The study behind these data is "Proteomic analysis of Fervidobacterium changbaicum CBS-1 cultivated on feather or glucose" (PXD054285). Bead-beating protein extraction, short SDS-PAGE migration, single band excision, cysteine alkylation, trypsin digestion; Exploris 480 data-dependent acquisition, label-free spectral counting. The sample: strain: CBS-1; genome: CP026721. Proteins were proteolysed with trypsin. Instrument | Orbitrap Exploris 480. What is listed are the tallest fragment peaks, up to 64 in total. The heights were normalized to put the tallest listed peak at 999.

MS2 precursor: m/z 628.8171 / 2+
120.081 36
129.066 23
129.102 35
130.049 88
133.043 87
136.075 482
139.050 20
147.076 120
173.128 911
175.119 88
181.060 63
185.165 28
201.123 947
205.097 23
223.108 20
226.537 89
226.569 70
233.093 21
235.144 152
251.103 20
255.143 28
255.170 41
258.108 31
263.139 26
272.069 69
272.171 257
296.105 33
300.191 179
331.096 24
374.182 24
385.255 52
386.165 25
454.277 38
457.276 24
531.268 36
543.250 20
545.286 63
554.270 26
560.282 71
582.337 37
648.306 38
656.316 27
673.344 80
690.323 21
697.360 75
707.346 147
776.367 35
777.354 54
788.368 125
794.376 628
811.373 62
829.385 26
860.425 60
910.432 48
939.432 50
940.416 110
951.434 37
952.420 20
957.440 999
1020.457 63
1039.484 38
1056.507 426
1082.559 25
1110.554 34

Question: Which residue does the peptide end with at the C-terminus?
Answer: Glutamine, symbol Q.

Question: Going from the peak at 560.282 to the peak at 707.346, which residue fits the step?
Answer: With a residue mass of 147.068, phenylalanine (F) matches the gap of 147.064.

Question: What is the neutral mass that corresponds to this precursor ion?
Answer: Neutral mass = 2 × (m/z − 1.00728) = 1255.620 Da.

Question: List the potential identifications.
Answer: SLVYSFRQEQ - 0.99

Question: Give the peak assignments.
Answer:
147.08: y_1
560.28: y_4
707.35: y_5
794.38: y_6
957.44: y_7
1056.51: y_8
201.12: b_2
300.19: b_3
697.36: b_6
1110.55: b_9
129.07: y_1-H2O
130.05: y_1-NH3
258.11: y_2-H2O
386.17: y_3-H2O
543.25: y_4-NH3
690.32: y_5-NH3
776.37: y_6-H2O
777.35: y_6-NH3
939.43: y_7-H2O
940.42: y_7-NH3
1039.48: y_8-NH3
173.13: a_2
1082.56: a_9
223.11: int. YS-CO
233.09: int. YS-H2O
235.14: int. VY-CO
251.10: int. YS
263.14: int. VY
554.27: int. YSFR
120.08: imm F
136.08: imm Y

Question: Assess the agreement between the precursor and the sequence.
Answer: With a calculated m/z of 628.8171, the error comes to 0.0 ppm.

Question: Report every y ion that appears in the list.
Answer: y1, y4, y5, y6, y7 and y8.